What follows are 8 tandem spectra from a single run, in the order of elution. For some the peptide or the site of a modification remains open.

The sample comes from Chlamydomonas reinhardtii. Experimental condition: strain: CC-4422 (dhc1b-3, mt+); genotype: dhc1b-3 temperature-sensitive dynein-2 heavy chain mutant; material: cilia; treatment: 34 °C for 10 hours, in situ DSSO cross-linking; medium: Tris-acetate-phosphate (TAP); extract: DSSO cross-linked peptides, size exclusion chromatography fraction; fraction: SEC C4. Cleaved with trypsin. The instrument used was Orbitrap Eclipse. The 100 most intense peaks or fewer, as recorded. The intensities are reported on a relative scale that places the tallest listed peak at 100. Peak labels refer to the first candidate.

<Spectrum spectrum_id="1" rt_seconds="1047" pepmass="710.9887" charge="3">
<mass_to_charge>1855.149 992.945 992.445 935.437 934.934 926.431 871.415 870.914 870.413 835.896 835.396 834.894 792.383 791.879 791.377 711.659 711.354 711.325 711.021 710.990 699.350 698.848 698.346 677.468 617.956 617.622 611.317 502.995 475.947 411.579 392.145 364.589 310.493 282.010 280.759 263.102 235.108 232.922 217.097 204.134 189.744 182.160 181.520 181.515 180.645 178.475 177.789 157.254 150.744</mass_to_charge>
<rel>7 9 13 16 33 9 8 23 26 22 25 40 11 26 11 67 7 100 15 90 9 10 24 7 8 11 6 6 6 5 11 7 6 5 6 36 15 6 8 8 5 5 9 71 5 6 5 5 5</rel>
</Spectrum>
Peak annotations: y2+ +GK 204.134; y13++ 698.346; y15++ +GE 791.377; y16++ +S 834.894; y17++ +A 870.413; y18++ +E 934.934; y19++ +D 992.445; b2+ +FD 263.102; b3+ +E 392.145; a2+ 235.108; precursor+++ 710.990; y13++ iso1 698.848; y13++ iso2 699.350; precursor+++ iso1 711.325; precursor+++ iso2 711.659; y16++ iso1 835.396; y16++ iso2 835.896; y17++ iso1 870.914; y17++ iso2 871.415; y18++ iso1 935.437; y19++ iso1 992.945
Rank 1: FDEASGEPTHDKEGNALEGK
Estimated probability: 90%
Not ruled out: none
Monoisotopic mass: 2129.9502 Da
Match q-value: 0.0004
Protein: cysteine--tRNA ligase (CHLRE_03g169850v5, A0A2K3DWZ7)

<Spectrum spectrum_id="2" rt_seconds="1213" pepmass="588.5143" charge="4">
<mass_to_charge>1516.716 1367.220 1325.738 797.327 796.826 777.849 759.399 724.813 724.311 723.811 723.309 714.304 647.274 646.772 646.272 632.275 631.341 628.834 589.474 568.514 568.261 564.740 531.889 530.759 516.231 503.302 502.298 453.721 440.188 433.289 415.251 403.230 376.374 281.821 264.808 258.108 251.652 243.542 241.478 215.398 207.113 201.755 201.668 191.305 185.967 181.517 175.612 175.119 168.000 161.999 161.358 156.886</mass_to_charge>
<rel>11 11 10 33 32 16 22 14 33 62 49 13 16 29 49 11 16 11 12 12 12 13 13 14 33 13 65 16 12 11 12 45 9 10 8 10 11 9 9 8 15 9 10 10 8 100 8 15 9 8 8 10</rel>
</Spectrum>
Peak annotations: y1+ +R 175.119; y3+ +LD 403.230; y4+ +V 502.298; y4++ 251.652; y5+ +E 631.341; y6+ +Q 759.399; y7++ +M(+15.99) 453.721; y9++ +PG 530.759; b9++ 516.231; b11++ +ME 646.272; b13++ +PG 723.309; b14++ +M(+15.99) 796.826; b13-H2O++ 714.304; a2+ 207.113; internal-QE 258.108; y4+ iso1 503.302; b11++ iso1 646.772; b11++ iso2 647.274; b13++ iso1 723.811; b13++ iso2 724.311; b13++ iso3 724.813; b14++ iso1 797.327
Rank 1: YATTHREGDMEPGM(+15.99)QEVLDR
Estimated probability: 90%
Not ruled out: none
Monoisotopic mass: 2350.0318 Da
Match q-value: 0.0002
Protein: Uncharacterized protein (CHLRE_02g091900v5, A0A2K3E1D8)

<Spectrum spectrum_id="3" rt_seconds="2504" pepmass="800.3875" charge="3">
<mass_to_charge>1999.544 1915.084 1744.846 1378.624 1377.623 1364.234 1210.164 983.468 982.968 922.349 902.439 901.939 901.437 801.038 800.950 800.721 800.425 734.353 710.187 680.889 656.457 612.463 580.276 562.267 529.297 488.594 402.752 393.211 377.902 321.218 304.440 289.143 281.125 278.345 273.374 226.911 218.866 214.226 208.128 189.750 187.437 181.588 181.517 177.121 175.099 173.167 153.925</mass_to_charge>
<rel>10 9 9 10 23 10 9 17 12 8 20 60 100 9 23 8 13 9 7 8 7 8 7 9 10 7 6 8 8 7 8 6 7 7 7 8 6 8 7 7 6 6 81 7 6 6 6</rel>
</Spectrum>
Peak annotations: y11+ 1377.623; y16++ 901.437; y17++ +Y 982.968; b5-H2O+ 580.276; b7-H2O+ 734.353; y16++ iso1 901.939; y16++ iso2 902.439; y17++ iso1 983.468; y11+ iso1 1378.624
Rank 1: VTFSYPGAAKPQLEQVTC(+57.02)SC(+57.02)R
Estimated probability: 60%
Not ruled out: none

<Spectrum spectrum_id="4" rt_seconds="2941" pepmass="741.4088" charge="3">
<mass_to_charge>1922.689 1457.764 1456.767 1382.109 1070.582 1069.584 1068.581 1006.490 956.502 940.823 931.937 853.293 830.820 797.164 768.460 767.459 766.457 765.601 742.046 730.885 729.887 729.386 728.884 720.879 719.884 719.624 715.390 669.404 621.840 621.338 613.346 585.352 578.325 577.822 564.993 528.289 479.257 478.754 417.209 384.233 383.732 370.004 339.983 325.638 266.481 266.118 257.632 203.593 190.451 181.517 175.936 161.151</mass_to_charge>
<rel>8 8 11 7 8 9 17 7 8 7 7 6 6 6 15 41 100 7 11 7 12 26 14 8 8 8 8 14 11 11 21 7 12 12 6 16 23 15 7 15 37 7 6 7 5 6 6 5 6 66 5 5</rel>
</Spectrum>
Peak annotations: y6+ 669.404; y7+ +P 766.457; y7++ 383.732; y10+ +SSQ 1068.581; b5+ 613.346; b8+ +PVM(+15.99) 956.502; b8++ 478.754; b9++ +V 528.289; b10++ +V 577.822; b11++ +S 621.338; b13+ +SQ 1456.767; b13++ 728.884; b13-H2O++ 719.884; a5+ 585.352; y7++ iso1 384.233; b10++ iso1 578.325; b11++ iso1 621.840; y7+ iso1 767.459; y7+ iso2 768.460; y10+ iso1 1069.584; y10+ iso2 1070.582; b13+ iso1 1457.764
Rank 1: YRPPVPVM(+15.99)VVSSQPPVVAQR
Estimated probability: 90%
Not ruled out: none
Monoisotopic mass: 2221.2041 Da
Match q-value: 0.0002
Protein: Pyruvate kinase (CHLRE_05g234700v5, A0A2K3DST4)

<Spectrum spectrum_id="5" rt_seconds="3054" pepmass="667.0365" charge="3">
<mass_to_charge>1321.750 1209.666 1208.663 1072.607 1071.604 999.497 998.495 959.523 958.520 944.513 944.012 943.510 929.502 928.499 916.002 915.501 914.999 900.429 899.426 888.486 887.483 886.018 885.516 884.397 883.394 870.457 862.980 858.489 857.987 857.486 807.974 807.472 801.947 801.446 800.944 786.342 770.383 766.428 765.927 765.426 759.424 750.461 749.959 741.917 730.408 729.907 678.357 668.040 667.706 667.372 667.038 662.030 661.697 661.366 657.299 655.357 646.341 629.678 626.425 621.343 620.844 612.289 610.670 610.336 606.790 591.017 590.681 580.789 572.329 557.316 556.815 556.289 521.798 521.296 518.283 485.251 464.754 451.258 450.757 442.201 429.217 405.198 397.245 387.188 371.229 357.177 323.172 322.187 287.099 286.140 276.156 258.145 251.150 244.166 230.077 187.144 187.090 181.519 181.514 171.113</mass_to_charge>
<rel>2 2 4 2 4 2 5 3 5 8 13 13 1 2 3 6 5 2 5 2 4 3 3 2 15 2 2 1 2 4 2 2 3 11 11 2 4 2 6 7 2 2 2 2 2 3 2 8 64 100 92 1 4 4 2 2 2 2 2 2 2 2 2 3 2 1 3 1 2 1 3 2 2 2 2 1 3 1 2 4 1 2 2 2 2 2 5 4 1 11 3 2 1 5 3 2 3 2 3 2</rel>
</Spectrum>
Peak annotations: y2+ +EK 276.156; y3+ +E 405.198; y4+ +L 518.283; y5+ +Q 646.341; y6+ +L 759.424; y7+ +Q 887.483; y8+ +A 958.520; y9+ +L 1071.604; y10+ +H 1208.663; y11+ +L 1321.750; y12++ +H 729.907; y13++ +A 765.426; y14++ +A 800.944; y15++ +L 857.486; y16++ +D 914.999; y16+++ 610.336; y17++ +G 943.510; b2+ +LG 171.113; b3+ +D 286.140; b7+ 678.357; b9+ +LH 928.499; b9++ 464.754; b10++ +L 521.296; b11++ +A 556.815; b12++ +Q 620.844; y3-H2O+ 387.188; y7-NH3+ 870.457; a3+ 258.145; precursor+++ 667.038; internal-HL 251.150; internal-AHL 322.187; internal-GDLA 357.177; b10++ iso1 521.798; b11++ iso1 557.316; y16+++ iso1 610.670; b12++ iso1 621.343; precursor+++ iso1 667.372; precursor+++ iso2 667.706; precursor+++ iso3 668.040; y12++ iso1 730.408; y13++ iso1 765.927; y13++ iso2 766.428; y14++ iso1 801.446; y14++ iso2 801.947; y15++ iso1 857.987; y15++ iso2 858.489; y7+ iso1 888.486; y16++ iso1 915.501; y16++ iso2 916.002; b9+ iso1 929.502; y17++ iso1 944.012; y17++ iso2 944.513; y8+ iso1 959.523; y9+ iso1 1072.607; y10+ iso1 1209.666
Rank 1: LGDLAAHLHLAQLQLEEK
Estimated probability: 99%
Not ruled out: none
Monoisotopic mass: 1998.0898 Da
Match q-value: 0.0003

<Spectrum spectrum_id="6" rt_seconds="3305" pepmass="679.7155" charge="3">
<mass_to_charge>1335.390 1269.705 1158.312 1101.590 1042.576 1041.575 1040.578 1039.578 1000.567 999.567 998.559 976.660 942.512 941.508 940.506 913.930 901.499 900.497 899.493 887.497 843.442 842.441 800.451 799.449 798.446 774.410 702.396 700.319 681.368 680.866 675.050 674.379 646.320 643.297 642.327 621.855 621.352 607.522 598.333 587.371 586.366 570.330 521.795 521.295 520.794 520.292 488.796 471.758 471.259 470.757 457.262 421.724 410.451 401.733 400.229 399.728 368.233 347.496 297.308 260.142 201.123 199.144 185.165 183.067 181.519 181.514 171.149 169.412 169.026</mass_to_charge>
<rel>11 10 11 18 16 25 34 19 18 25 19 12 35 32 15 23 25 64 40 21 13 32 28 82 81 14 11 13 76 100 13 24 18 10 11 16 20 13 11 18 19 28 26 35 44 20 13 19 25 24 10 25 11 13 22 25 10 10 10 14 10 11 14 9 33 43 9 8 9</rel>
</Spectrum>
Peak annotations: y5+ 586.366; y7+ +PD 798.446; y7++ 399.728; y8+ +T 899.493; y9+ +V 998.559; b8+ 940.506; b8++ 470.757; b9+ +V 1039.578; b9++ 520.292; y7++ iso1 400.229; b8++ iso1 471.259; b8++ iso2 471.758; y7+ iso1 799.449; y7+ iso2 800.451
Rank 1: YRPPMPVVVVTPDAQLVR
Estimated probability: 90%
Not ruled out: none
Monoisotopic mass: 2036.1241 Da
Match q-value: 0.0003
Protein: Pyruvate kinase (CHLRE_05g234700v5, A0A2K3DST4)

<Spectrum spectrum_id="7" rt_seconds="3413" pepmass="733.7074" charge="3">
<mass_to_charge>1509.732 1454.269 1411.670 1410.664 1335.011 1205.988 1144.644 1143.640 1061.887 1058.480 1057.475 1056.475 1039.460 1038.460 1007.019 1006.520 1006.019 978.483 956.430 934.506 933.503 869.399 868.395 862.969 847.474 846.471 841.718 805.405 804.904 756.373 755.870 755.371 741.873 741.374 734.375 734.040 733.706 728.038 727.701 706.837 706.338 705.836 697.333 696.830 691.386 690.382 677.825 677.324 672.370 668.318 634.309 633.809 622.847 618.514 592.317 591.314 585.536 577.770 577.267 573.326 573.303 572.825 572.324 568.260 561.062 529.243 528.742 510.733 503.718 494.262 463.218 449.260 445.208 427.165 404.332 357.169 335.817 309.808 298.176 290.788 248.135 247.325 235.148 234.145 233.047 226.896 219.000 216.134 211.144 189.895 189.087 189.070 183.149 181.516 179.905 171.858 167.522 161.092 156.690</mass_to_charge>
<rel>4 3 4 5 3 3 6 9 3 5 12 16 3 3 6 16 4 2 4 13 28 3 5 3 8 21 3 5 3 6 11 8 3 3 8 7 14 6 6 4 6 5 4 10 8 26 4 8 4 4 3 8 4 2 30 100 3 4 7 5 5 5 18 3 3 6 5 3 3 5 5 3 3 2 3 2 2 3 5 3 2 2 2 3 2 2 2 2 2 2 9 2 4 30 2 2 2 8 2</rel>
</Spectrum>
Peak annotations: y2+ +SK 234.145; y4+ +PY 494.262; y5+ +P 591.314; y6+ +V 690.382; y8+ +GV 846.471; y9+ +S 933.503; y11+ +PL 1143.640; y11++ 572.324; y12++ +T 622.847; y16++ 862.969; y19++ +GDN 1006.019; b2+ +ST 189.087; b10+ 1056.475; b10++ 528.742; b11++ +P 577.267; b12++ +L 633.809; b13++ +S 677.324; b14+ +G 1410.664; b14++ 705.836; b15+ +V 1509.732; b15++ 755.371; b16++ +V 804.904; y2-H2O+ 216.134; y5-H2O+ 573.303; b10-H2O+ 1038.460; b11-H2O++ 568.260; b13-H2O++ 668.318; b14-H2O++ 696.830; a2+ 161.092; precursor-H2O+++ 727.701; precursor+++ 733.706; internal-PL-CO 183.149; internal-PL 211.144; internal-VTP 298.176; internal-PPYS 445.208; b10++ iso1 529.243; y11++ iso1 572.825; y11++ iso2 573.326; b11++ iso1 577.770; y5+ iso1 592.317; b12++ iso1 634.309; b13++ iso1 677.825; y6+ iso1 691.386; b14-H2O++ iso1 697.333; b14++ iso1 706.338; b14++ iso2 706.837; precursor-H2O+++ iso1 728.038; precursor+++ iso1 734.040; precursor+++ iso2 734.375; b15++ iso1 755.870; b15++ iso2 756.373; b16++ iso1 805.405; y8+ iso1 847.474; y9+ iso1 934.506; b10-H2O+ iso1 1039.460; b10+ iso1 1057.475; b10+ iso2 1058.480; y11+ iso1 1144.644; b14+ iso1 1411.670
Rank 1: STGDNPFHVTPLSGVVPPYSK
Estimated probability: 99%
Not ruled out: none
Monoisotopic mass: 2198.1008 Da
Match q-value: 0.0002
Protein: Calponin-homology (CH) domain-containing protein (CHLRE_17g704300v5, A0A2K3CP55)

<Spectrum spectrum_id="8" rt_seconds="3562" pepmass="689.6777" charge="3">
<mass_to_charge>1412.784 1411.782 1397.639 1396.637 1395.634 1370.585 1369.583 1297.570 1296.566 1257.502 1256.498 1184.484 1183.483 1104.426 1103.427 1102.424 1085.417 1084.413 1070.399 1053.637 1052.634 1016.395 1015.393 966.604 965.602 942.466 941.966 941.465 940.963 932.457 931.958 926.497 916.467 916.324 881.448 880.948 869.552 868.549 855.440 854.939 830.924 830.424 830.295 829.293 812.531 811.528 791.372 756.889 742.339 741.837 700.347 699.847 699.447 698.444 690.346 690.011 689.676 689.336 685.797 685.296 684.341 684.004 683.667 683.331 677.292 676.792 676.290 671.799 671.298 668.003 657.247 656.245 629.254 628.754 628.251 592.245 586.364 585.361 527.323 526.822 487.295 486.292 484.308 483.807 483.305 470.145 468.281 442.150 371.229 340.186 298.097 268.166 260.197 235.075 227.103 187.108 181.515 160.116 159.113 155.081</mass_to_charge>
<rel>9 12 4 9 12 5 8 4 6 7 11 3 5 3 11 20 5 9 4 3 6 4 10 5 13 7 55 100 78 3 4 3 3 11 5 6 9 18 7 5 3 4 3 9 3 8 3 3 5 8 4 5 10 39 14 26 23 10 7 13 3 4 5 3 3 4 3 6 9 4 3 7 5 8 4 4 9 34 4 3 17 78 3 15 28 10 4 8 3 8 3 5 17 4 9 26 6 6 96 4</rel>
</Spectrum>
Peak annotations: y2+ +LK 260.197; y4+ +PE 486.292; y5+ +V 585.361; y6+ +I 698.444; y7+ +L 811.528; y8+ +G 868.549; y9+ +P 965.602; y9++ 483.305; y10+ +S 1052.634; y10++ 526.822; y13+ +PFD 1411.782; y15++ +C(+57.02)H 854.939; y17++ +GD 940.963; b2+ +SV 187.108; b6+ 656.245; b9+ +PFD 1015.393; b10+ +S 1102.424; b12+ +PG 1256.498; b12++ 628.754; b13+ +L 1369.583; b13++ 685.296; b14++ +I 741.837; b15++ +V 791.372; y3-H2O+ 371.229; y4-H2O+ 468.281; y17-H2O++ 931.958; b10-H2O+ 1084.413; b13-H2O++ 676.290; a2+ 159.113; a6+ 628.251; precursor+++ 689.676; internal-PG 155.081; internal-PE 227.103; internal-PGL 268.166; internal-C(+57.02)H 298.097; internal-PEL 340.186; internal-GDC(+57.02)H 470.145; a2+ iso1 160.116; y9++ iso1 483.807; y9++ iso2 484.308; y4+ iso1 487.295; y5+ iso1 586.364; b12++ iso1 629.254; b6+ iso1 657.247; b13-H2O++ iso1 676.792; b13-H2O++ iso2 677.292; b13++ iso1 685.797; precursor+++ iso1 690.011; precursor+++ iso2 690.346; y6+ iso1 699.447; b14++ iso1 742.339; y7+ iso1 812.531; y15++ iso1 855.440; y8+ iso1 869.552; y17-H2O++ iso1 932.457; y17++ iso1 941.465; y17++ iso2 941.966; y17++ iso3 942.466; y9+ iso1 966.604; b9+ iso1 1016.395; y10+ iso1 1053.637; b10-H2O+ iso1 1085.417; b10+ iso1 1103.427; b10+ iso2 1104.426; b12+ iso1 1257.502; b13+ iso1 1370.585; y13+ iso1 1412.784
Rank 1: SVGDC(+57.02)HPFDSPGLIVPELK
Estimated probability: 99%
Not ruled out: none
Monoisotopic mass: 2066.0143 Da
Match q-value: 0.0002
Protein: Flagellar radial spoke protein 1 (RSP1, Q27YU0)